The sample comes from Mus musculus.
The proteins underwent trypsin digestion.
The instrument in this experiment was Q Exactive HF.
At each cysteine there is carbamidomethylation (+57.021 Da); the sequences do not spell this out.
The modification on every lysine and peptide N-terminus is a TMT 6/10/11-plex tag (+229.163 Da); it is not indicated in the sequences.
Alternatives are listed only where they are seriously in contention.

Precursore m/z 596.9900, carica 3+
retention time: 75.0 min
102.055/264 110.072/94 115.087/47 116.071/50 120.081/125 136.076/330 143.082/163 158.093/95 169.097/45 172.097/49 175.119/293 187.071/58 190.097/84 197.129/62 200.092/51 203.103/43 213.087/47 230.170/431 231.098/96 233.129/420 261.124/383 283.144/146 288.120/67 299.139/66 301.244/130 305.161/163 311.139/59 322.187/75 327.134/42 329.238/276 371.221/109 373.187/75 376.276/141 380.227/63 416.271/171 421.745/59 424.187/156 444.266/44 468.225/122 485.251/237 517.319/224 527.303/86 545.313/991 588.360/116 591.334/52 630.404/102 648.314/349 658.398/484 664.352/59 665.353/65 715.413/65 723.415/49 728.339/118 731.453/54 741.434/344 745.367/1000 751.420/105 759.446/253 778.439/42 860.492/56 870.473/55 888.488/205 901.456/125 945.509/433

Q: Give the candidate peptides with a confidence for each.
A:
1. VSELTEGVPYYFR [probable]

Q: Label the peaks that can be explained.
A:
imm(E) 102.055
imm(F) 120.081
imm(Y) 136.076
y1-NH3 158.093
y1 175.119
EG internal 187.071
VP internal 197.129
TE-CO internal 203.103
TE-H2O internal 213.087
cleaved tag 230.170
TE internal 231.098
PY-CO internal 233.129
PY internal 261.124
YF-CO internal 283.144
TEG internal 288.120
YY-CO internal 299.139
a1 301.244
y2-NH3 305.161
YF internal 311.139
y2 322.187
YY internal 327.134
b1 329.238
y5^2+ 373.187
b2 416.271
PYY internal 424.187
y3-NH3 468.225
y3 485.251
a3 517.319
b3-H2O 527.303
b3 545.313
a4 630.404
y4 648.314
b4 658.398
y5-NH3 728.339
a5 731.453
b5-H2O 741.434
y5 745.367
b5 759.446
a6 860.492
b6-H2O 870.473
b6 888.488
y7 901.456
b7 945.509